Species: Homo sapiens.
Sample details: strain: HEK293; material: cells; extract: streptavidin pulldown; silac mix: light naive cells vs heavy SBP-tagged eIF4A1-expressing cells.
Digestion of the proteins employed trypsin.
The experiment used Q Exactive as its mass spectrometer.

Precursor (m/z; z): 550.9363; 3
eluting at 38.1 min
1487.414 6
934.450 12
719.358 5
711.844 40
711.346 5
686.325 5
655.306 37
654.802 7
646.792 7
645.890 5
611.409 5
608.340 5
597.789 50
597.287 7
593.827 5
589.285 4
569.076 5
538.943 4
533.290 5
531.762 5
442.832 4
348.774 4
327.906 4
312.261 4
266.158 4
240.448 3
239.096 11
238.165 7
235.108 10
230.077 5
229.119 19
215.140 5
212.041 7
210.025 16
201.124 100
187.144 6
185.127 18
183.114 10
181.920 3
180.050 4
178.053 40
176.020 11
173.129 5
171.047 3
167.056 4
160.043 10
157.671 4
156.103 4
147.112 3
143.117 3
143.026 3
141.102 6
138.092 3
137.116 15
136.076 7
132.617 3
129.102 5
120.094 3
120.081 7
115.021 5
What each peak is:
- y1 +R[Label:13C(6)15N(4)], 185.127
- y4 +EQR[Label:13C(6)15N(4)], 608.340
- y9 2+, 597.789
- y10 2+ +D, 655.306
- y11 2+ +L, 711.844
- b2 +DL, 229.119
- y7-H2O, 934.450
- y8-H2O 2+, 531.762
- y9-NH3 2+, 589.285
- y10-NH3 2+, 646.792
- a2, 201.124
- DN internal, 230.077
Proposed sequence: DLLDNQSQEEQR[Label:13C(6)15N(4)]R[Label:13C(6)15N(4)] - very likely
Molecular formula: C52[13C]12H107N15[15N]8O27; Calculated mass: 1649.7872 Da; Intensity explained: 49%; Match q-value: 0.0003; Protein's organism: Homo sapiens; Stretches of unproven order: D1-L2, N5-E9, E10-R12